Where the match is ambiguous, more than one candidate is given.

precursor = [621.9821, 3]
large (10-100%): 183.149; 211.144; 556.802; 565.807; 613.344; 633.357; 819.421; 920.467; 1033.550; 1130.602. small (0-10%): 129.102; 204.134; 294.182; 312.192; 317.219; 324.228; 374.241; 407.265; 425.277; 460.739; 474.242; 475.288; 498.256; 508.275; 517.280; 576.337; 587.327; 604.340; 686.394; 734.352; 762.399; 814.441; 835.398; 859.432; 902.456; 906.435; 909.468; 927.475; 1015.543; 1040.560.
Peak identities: 734.35 is y6 | 835.40 is y7 | 906.44 is y8 | 859.43 is b8 | 1130.60 is b11 | 565.81 is b11^2 | 556.80 is b11-H2O^2
Possible sequences:
1) KPLASC[Carbamidomethyl]TTVATDDMVVR	0.90
Chemical formula: C77H134N22O27S2
Calculated mass: 1862.9230 Da
Error: +0.8 ppm
Explained intensity: 30%
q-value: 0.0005
Source protein: NADH-quinone oxidoreductase subunit G (nuoG, P9WIV9)
Protein positions: 72-88
Taxon: Mycobacterium tuberculosis
Precursor neutral mass: 1862.924 Da
Order not fixed by the main ion series: K1-T8, D12-R17
Looks chimeric with: LPLTGEGTTGLGK, 2+, precursor 622.35. Ions: 204.13 is y2 | 211.14 is b2 | 317.22 is y3 | 324.23 is b3 | 374.24 is y4 | 425.28 is b4 | 475.29 is y5 | 576.34 is y6 | 633.36 is y7 | 762.40 is y8 | 819.42 is y9 | 920.47 is y10 | 927.48 is b10 | 1033.55 is y11 | 1040.56 is b11

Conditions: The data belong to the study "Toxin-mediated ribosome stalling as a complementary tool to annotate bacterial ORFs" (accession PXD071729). Sample source (organism): Mycobacterium tuberculosis H37Rv. The protease used was trypsin. Run on Orbitrap Eclipse.